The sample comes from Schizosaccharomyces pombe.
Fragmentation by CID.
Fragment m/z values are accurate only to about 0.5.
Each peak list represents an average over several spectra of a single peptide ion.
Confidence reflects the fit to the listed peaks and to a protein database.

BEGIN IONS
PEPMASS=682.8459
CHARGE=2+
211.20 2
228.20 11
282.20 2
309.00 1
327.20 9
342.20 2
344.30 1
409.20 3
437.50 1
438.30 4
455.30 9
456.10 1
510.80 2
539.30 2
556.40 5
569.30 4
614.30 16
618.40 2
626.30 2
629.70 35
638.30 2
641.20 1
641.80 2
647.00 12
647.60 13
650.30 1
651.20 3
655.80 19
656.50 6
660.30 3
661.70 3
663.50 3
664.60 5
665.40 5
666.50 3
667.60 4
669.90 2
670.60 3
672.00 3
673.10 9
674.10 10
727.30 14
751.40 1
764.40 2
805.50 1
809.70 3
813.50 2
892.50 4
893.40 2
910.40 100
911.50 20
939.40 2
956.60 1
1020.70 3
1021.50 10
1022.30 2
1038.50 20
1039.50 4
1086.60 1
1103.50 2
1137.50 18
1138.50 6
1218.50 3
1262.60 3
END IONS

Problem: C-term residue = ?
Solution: Residue: lysine (K).

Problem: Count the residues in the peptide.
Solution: It contains 11 residues.

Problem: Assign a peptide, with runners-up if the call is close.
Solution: LNVQPQEFFDK
Certainty: 0.99
Also possible: nothing close

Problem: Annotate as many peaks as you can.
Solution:
- 910.40: y7
- 911.50: y7 M+1
- 1038.50: y8
- 1137.50: y9
- 228.20: b2
- 1021.50: y8-NH3
- 674.10: p-H2O²⁺
- 455.30: b4
- 327.20: b3
- 1138.50: y9 M+1
- 556.40: y4
- 438.30: b4-NH3
- 569.30: y9²⁺
- 892.50: y7-H2O
- 1039.50: y8 M+1
- 1218.50: b10
- 409.20: y3
- 663.50: b6-NH3
- 813.50: y6
- 211.20: b2-NH3
- 939.40: b8-NH3
- 539.30: y4-NH3
- 456.10: b4 M+1

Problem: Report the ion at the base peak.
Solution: The peak at m/z 910.40 is the ion y7, which here means the last 7 residues (PQEFFDK), charge 1+.